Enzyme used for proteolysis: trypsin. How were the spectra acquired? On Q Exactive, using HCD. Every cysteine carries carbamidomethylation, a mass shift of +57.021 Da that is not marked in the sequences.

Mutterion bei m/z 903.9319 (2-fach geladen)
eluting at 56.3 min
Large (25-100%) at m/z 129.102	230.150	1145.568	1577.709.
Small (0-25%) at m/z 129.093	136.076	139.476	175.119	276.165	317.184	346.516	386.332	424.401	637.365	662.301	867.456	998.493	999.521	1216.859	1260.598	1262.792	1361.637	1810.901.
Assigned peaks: {"136.076": "imm(Y)", "175.119": "y1", "230.150": "b2", "276.165": "y2", "317.184": "b3", "637.365": "y5", "662.301": "b6", "867.456": "y7", "998.493": "y8", "1145.568": "y9", "1260.598": "y10", "1361.637": "y11", "1577.709": "y13"}
Peptide candidates: {"TKSETDFMTEYVVTR": "99%"}
Chemical formula: C78H123N19O28S; Precursor mass error: -0.7 ppm; Matched intensity: 61%; Bonds covered: 10 of 14